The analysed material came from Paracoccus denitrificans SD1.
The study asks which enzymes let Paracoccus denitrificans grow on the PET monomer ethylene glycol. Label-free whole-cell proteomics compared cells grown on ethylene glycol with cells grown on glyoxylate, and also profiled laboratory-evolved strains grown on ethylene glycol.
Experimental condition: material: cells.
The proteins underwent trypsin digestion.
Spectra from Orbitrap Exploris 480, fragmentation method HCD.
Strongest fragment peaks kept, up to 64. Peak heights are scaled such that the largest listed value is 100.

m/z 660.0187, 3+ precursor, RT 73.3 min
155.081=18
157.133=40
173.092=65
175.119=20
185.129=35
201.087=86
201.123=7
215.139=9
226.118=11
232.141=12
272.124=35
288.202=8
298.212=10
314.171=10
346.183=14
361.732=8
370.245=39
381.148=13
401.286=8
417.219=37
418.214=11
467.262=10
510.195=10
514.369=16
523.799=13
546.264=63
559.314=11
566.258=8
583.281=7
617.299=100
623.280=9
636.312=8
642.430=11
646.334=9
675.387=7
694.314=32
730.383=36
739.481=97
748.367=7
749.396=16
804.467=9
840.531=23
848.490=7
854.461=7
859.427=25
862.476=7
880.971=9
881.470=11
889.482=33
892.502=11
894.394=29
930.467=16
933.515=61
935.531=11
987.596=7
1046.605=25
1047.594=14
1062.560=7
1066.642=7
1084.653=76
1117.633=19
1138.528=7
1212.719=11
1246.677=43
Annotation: 157.13 -> int AL-CO; 173.09 -> a2; 175.12 -> y1; 185.13 -> int AL; 201.09 -> b2; 226.12 -> int QP; 272.12 -> b3; 288.20 -> y2; 314.17 -> int EAL; 361.73 -> y6-NH3++; 370.25 -> y6++; 381.15 -> int DHQ; 401.29 -> y3; 510.20 -> int EDHQ; 514.37 -> y4; 642.43 -> y5; 675.39 -> y11++; 739.48 -> y6; 840.53 -> y7; 880.97 -> y15-NH3++; 881.47 -> y15-NH3++ 13C; 889.48 -> y15++; 894.39 -> b8; 987.60 -> y8; 1066.64 -> y9-H2O; 1084.65 -> y9; 1138.53 -> b10; 1212.72 -> y10
Ranked matches:
- AEALEDHQPFTPQLLIR 99%
Modified residues: none; Calculated monoisotopic mass: 1977.0320 Da; Precursor mass error: +1.2 ppm; Explained intensity: 51%; Protein's organism: Paracoccus denitrificans; Order not shown by the fragments: A1-E2, L4-D6